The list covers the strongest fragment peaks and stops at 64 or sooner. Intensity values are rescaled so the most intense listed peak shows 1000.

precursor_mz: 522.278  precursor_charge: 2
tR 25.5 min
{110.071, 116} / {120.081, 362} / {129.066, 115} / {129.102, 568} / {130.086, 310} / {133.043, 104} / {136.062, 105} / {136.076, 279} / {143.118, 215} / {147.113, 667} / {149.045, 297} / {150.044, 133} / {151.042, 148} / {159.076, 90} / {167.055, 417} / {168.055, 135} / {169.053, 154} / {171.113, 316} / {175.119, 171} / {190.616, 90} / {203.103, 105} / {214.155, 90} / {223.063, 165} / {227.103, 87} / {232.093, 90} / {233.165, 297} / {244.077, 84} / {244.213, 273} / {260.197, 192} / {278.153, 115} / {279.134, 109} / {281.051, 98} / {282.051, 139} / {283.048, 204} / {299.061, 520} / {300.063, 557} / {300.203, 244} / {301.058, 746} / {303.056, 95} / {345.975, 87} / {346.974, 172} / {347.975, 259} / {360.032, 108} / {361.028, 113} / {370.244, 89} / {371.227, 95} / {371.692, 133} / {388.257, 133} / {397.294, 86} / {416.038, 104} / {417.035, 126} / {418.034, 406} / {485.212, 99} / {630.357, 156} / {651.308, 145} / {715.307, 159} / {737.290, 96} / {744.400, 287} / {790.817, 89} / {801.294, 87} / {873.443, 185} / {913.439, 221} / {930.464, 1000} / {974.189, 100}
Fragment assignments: 930.464 [y(8)+], 147.113 [y(1)+], 129.102 [y(1)-H2O+], 171.113 [b(2)+], 130.086 [y(1)-NH3+], 744.400 [y(6)+], 913.439 [y(8)-NH3+], 143.118 [a(2)+], 260.197 [y(2)+], 873.443 [y(7)+], 630.357 [y(5)+], 388.257 [y(3)+], 485.212 [int. NNQQ], 371.227 [y(3)-NH3+], 370.244 [y(3)-H2O+]
What it could be:
1. LGENNQQLK | 0.99
Modified residues: none

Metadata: The sample material stems from Entamoeba histolytica HM-1:IMSS. Recorded for this sample: strain: HM-1:IMSS; material: trophozoites; genotype: empty vector (pEhEx-HA mock); treatment: DSP crosslinking; medium: BIS medium; extract: anti-HA co-immunoprecipitation eluate. Proteolysis: trypsin. The experiment used Orbitrap Fusion Lumos as its mass spectrometer.